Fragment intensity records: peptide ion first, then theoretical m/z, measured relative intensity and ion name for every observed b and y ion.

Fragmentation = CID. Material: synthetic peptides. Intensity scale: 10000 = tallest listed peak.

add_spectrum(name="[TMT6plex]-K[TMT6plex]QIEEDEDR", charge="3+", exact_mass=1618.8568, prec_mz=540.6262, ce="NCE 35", peaks=[(175.119, 1801, "y1"), (290.146, 2100, "y2"), (294.218, 400, "b1++"), (332.133, 200, "y5++"), (358.247, 1300, "b2++"), (396.654, 200, "y6++"), (414.789, 600, "b3++"), (419.188, 2500, "y3"), (453.196, 400, "y7++"), (479.310, 2000, "b4++"), (517.225, 900, "y8++"), (534.215, 2100, "y4"), (543.832, 200, "b5++"), (587.428, 500, "b1"), (601.345, 9600, "b6++"), (663.258, 500, "y5"), (665.866, 7598, "b7++"), (715.487, 300, "b2"), (723.380, 10000, "b8++"), (792.301, 300, "y6"), (905.385, 900, "y7"), (1033.443, 100, "y8")])

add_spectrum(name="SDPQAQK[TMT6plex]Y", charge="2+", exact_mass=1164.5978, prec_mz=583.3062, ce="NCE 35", peaks=[(428.178, 400, "b4"), (482.277, 10000, "y6++"), (492.769, 4399, "b7++"), (499.215, 1200, "b5"), (539.339, 1400, "y2"), (627.273, 700, "b6"), (667.398, 1300, "y3"), (738.435, 800, "y4")])

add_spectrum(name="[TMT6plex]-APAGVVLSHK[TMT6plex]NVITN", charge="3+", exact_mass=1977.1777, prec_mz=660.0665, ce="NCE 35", peaks=[(301.207, 2353, "b1"), (469.297, 588, "b3"), (526.319, 2353, "b4"), (527.814, 5294, "y7++"), (531.319, 2353, "b9++"), (560.304, 1176, "y5"), (571.330, 3528, "y8++"), (625.387, 10000, "b5"), (627.872, 5294, "y9++"), (677.406, 4706, "y10++"), (709.948, 7057, "b10++"), (724.456, 5879, "b6"), (766.969, 588, "b11++"), (790.970, 588, "y13++"), (816.503, 3528, "b12++"), (837.540, 3528, "b7"), (839.496, 2353, "y14++"), (873.046, 4117, "b13++"), (917.562, 2940, "y6"), (924.572, 2940, "b8"), (1054.621, 2353, "y7"), (1141.653, 1764, "y8")])

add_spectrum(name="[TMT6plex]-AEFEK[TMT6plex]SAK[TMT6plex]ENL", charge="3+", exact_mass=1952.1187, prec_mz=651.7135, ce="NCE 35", peaks=[(301.207, 1212, "b1"), (402.245, 606, "y5++"), (430.250, 2727, "b2"), (532.313, 2727, "b5++"), (575.829, 4242, "b6++"), (577.318, 1212, "b3"), (611.348, 1514, "b7++"), (624.390, 6058, "y7++"), (688.911, 1514, "y8++"), (706.361, 3635, "b4"), (732.445, 1514, "y4"), (762.445, 6664, "y9++"), (789.977, 303, "b8++"), (803.482, 1212, "y5"), (826.967, 4545, "y10++"), (854.498, 909, "b9++"), (890.514, 10000, "y6")])

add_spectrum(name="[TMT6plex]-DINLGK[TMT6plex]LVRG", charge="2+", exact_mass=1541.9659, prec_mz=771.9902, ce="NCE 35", peaks=[(345.197, 1600, "b1"), (429.790, 300, "y6++"), (444.293, 200, "y4"), (458.281, 500, "b2"), (486.332, 300, "y7++"), (543.353, 400, "y8++"), (550.347, 500, "b6++"), (572.324, 700, "b3"), (599.895, 10000, "y9++"), (606.889, 800, "b7++"), (656.424, 1500, "b8++"), (685.408, 1000, "b4"), (734.474, 3201, "b9++"), (742.430, 800, "b5"), (801.551, 300, "y5"), (858.572, 1200, "y6"), (971.656, 700, "y7"), (1085.699, 1100, "y8"), (1099.688, 200, "b6"), (1198.783, 1100, "y9"), (1212.772, 200, "b7"), (1311.840, 200, "b8")])

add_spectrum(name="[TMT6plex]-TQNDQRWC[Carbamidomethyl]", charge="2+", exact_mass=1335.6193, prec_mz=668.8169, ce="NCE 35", peaks=[(331.218, 300, "b1"), (365.128, 200, "y2"), (459.276, 200, "b2"), (486.757, 2000, "b6++"), (521.229, 100, "y3"), (573.319, 700, "b3"), (579.796, 1200, "b7++"), (649.287, 8398, "y4"), (688.346, 10000, "b4"), (764.314, 100, "y5"), (816.405, 300, "b5"), (878.357, 200, "y6"), (972.506, 200, "b6"), (1006.416, 200, "y7")])

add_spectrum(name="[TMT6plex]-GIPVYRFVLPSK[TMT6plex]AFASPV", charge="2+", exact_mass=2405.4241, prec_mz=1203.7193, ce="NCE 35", peaks=[(400.276, 700, "b2"), (596.397, 100, "b4"), (729.937, 100, "b11++"), (759.460, 200, "b5"), (908.566, 2400, "b12++"), (915.561, 400, "b6"), (944.085, 3799, "b13++"), (948.572, 300, "y7"), (955.559, 200, "y15++"), (1004.085, 2900, "y16++"), (1017.619, 5801, "b14++"), (1035.604, 200, "y8"), (1053.137, 7998, "b15++"), (1060.627, 200, "y17++"), (1062.630, 400, "b7"), (1096.653, 10000, "b16++"), (1132.656, 3000, "y9"), (1145.180, 900, "b17++"), (1161.698, 1200, "b8"), (1245.740, 700, "y10"), (1274.782, 3401, "b9"), (1344.809, 200, "y11"), (1458.867, 200, "b11"), (1491.877, 200, "y12"), (1647.978, 100, "y13"), (1811.042, 100, "y14"), (1887.162, 200, "b13")])

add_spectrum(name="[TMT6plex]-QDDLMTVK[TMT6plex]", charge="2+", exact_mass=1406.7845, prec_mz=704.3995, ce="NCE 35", peaks=[(358.229, 1200, "b1"), (376.276, 3501, "y1"), (473.256, 3701, "b2"), (475.344, 1200, "y2"), (576.392, 2100, "y3"), (588.283, 10000, "b3"), (820.516, 8999, "y5"), (832.407, 1700, "b5"), (933.455, 1200, "b6"), (935.543, 3899, "y6"), (1032.523, 1600, "b7"), (1050.570, 2400, "y7")])

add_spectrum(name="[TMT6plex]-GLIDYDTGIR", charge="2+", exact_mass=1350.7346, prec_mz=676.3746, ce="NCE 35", peaks=[(287.192, 400, "b1"), (288.203, 200, "y2"), (345.224, 400, "y3"), (400.276, 900, "b2"), (446.272, 10000, "y4"), (513.360, 800, "b3"), (533.282, 300, "y9++"), (561.299, 900, "y5"), (628.387, 6401, "b4"), (724.362, 4700, "y6"), (791.450, 400, "b5"), (839.389, 500, "y7"), (906.477, 9399, "b6"), (952.473, 600, "y8"), (1007.525, 300, "b7"), (1064.546, 700, "b8"), (1065.557, 700, "y9"), (1177.630, 800, "b9")])